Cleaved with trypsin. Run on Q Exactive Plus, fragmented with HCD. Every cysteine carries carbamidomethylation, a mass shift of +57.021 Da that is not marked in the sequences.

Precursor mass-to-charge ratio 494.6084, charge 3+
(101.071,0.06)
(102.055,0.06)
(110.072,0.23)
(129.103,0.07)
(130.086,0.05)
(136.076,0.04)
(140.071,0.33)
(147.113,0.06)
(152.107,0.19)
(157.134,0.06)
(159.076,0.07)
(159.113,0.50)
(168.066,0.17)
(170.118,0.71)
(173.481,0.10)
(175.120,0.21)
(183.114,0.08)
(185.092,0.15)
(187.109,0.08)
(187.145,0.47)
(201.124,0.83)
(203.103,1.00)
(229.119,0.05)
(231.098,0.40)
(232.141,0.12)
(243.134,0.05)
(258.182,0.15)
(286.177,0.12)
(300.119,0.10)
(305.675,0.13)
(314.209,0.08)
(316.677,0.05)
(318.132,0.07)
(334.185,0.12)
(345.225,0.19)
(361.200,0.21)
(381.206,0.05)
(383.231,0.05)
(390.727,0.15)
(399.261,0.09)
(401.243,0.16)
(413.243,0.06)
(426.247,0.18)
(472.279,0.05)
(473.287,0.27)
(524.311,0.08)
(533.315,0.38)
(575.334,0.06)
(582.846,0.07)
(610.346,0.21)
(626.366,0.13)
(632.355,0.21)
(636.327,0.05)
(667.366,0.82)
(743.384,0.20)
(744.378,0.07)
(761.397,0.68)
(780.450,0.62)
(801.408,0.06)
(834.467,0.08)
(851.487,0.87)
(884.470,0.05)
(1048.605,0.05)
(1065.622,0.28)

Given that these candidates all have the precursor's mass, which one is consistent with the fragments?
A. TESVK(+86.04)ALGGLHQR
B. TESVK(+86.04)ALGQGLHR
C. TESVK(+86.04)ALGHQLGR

C.

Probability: 90%
Ion assignments:
ion	m/z
a2	203.103
y8	851.487
y6	667.366
y7	780.450
SV-CO internal	159.113
b2	231.098
y9++	533.315
y9	1065.622
y4	473.287
imm(H)	110.072
y5	610.346
y1	175.120
y3	345.225
y8++	426.247
SVK(+86.04) internal	401.243
y7++	390.727
K(+86.04)A-CO internal	258.182
y11++	626.366
y5++	305.675
y2	232.141
y6++	334.185
K(+86.04)A internal	286.177
b3-H2O	300.119
K(+86.04)AL internal	399.261
SV internal	187.109
VK(+86.04) internal	314.209
y8-NH3	834.467
y10++	582.846
b3	318.132
imm(Q)	101.071
imm(E)	102.055
SVK(+86.04)A internal	472.279
y9-NH3	1048.605
SVK(+86.04)-H2O internal	383.231